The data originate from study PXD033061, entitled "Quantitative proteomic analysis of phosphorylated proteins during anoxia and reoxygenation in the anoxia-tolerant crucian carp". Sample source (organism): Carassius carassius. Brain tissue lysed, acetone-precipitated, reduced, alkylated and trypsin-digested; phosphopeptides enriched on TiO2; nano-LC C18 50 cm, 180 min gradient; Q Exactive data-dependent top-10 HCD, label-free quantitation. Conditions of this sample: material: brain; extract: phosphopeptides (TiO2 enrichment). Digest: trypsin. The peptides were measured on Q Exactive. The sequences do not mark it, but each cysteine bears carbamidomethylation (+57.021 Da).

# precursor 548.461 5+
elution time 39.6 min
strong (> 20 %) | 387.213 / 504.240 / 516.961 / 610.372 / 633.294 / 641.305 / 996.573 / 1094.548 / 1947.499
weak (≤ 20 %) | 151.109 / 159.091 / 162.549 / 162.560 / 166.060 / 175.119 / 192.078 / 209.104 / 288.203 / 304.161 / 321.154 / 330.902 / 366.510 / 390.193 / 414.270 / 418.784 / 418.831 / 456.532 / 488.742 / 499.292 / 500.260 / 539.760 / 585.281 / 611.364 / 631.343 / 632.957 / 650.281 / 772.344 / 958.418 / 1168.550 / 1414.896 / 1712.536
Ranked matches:
  AHEKEFGSVNNDNKPIWMHAEER [0.90]
Explained intensity: 23%
Cleavages seen: 9 of 22
Measured neutral mass: 2737.269 Da
Residues the ladder does not order: A1-H2, E3-V9, N10-K14, P15-I16, A20-E21
What each peak is: immonium W 159.09 | y1 175.12 | b2 209.10 | y2 304.16 | y5(2+) 321.15 | y9(3+) 390.19 | y4 504.24 | y14(3+) 585.28 | y5 641.31 | y6 772.34 | y7 958.42 | y9 1168.55